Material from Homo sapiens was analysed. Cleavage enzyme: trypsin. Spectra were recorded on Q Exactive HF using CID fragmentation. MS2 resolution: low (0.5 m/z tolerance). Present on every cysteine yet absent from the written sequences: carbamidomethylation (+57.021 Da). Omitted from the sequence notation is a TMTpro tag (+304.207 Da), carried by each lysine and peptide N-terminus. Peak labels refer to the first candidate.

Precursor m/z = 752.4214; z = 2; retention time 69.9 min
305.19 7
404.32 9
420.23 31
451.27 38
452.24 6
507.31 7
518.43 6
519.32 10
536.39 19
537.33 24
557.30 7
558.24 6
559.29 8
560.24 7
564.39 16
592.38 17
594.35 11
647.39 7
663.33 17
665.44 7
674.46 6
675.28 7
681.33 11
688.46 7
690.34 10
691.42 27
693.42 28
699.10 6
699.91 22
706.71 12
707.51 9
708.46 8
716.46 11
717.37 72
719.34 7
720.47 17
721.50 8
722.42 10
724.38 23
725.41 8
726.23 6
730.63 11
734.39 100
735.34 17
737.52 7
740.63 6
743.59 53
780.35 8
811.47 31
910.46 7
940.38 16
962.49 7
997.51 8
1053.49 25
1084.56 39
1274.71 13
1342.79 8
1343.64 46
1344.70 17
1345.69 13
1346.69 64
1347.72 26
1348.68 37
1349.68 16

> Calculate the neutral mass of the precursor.
1502.828 Da; that is (m/z − 1.00728) times 2.

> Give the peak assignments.
451.27 -> y1+ +K, 564.39 -> y2+ +I, 724.38 -> y3+ +C, 811.47 -> y4+ +S, 910.46 -> y5+ +V, 997.51 -> y6+ +S, 1084.56 -> y7+ +S, 420.23 -> b1+ +D, 507.31 -> b2+ +S, 594.35 -> b3+ +S, 693.42 -> b4+ +V, 780.35 -> b5+ +S, 940.38 -> b6+ +C, 1053.49 -> b7+ +I, 675.28 -> b4-H2O+, 665.44 -> a4+, 743.59 -> precursor-H2O++, 452.24 -> y1+ isotope, 725.41 -> y3+ isotope

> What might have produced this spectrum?
- DSSVSCIK | 99%

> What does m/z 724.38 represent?
m/z 724.38 is due to y3+, that is, the last 3 residues (CIK), charge 1+.

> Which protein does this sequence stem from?
Rho GTPase-activating protein 11A (ARHGAP11A, Q6P4F7), residues 890 to 897.

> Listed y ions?
y1, y2, y3, y4, y5, y6 and y7.